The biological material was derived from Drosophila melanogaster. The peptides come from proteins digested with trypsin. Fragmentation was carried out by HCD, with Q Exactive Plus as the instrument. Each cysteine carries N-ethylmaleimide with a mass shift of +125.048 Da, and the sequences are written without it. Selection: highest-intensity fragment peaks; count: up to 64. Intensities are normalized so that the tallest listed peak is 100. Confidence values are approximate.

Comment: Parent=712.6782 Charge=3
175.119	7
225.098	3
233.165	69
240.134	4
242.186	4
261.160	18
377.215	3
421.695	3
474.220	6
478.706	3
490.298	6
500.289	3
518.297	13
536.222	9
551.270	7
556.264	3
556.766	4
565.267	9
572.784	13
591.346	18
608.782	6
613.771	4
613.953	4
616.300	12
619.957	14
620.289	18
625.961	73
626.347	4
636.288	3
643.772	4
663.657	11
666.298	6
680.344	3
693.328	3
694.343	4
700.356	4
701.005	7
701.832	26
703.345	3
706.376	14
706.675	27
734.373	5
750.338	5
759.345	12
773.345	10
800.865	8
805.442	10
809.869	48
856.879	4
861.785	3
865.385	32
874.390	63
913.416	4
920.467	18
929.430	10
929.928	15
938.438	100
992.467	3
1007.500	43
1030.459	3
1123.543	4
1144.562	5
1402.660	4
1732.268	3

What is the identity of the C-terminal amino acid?
Arginine, symbol R.

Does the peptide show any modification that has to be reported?
No modifications to list.

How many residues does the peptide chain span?
It has 19 residues.

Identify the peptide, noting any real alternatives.
- FIKETDGNSHSDVDTLTTR: 99%

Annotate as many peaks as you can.
175.12 -> y1, 225.10 -> int. SH, 233.17 -> a2, 242.19 -> int. IK, 261.16 -> b2, 377.22 -> y3, 474.22 -> int. KETD, 490.30 -> y4, 500.29 -> b4-H2O, 518.30 -> b4, 556.26 -> b10-H2O++, 556.77 -> b10-H2O++ iso1, 565.27 -> b10++, 572.78 -> y10++, 591.35 -> y5, 608.78 -> b11++, 616.30 -> y11++, 625.96 -> y17+++, 663.66 -> y18+++, 666.30 -> b12++, 701.83 -> y13++, 706.38 -> y6, 706.68 -> parent-H2O+++, 734.37 -> b6, 750.34 -> y14-H2O++, 759.35 -> y14++, 773.35 -> b14++, 800.87 -> y15-H2O++, 805.44 -> y7, 809.87 -> y15++, 865.39 -> y16-H2O++, 874.39 -> y16++, 920.47 -> y8, 929.43 -> y17-H2O++, 929.93 -> y17-NH3++, 938.44 -> y17++, 992.47 -> b9, 1007.50 -> y9, 1144.56 -> y10, 1402.66 -> y13